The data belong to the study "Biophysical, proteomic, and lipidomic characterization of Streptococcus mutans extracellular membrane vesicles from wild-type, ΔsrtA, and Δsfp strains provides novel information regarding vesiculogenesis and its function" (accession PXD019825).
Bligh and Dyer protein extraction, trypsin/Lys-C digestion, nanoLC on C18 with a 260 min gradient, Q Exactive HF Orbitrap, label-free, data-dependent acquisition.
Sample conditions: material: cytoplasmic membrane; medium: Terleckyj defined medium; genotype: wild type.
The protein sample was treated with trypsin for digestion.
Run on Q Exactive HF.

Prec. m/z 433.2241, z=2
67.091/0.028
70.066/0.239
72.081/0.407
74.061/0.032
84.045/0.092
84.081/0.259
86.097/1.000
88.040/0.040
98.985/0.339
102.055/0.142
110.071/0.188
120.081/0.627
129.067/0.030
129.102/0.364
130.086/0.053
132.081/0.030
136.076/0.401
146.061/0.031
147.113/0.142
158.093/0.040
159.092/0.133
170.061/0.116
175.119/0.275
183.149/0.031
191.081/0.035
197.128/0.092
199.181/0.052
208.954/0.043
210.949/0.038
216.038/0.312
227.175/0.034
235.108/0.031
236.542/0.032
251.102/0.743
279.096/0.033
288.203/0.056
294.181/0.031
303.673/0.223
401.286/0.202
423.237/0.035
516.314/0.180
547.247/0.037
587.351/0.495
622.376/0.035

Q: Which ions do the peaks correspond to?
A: 175.119: y1 +R, 288.203: y2 +L, 401.286: y3 +L, 516.314: y4 +D, 587.351: y5 +A, 294.181: y5++, 279.096: b2 +DY, 158.093: y1-NH3, 88.040: a1, 251.102: a2, 199.181: int LL-CO, 227.175: int LL, 235.108: int YA, 86.097: imm. L/I, 136.076: imm. Y

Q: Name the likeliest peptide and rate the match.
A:
- DYADLLR | 99%

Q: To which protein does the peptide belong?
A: Segregation and condensation protein B (scpB, Q7ZAK9), residues 70 to 76.

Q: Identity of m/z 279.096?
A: The signal at m/z 279.096 corresponds to b2, namely the first 2 residues (DY), charge 1+.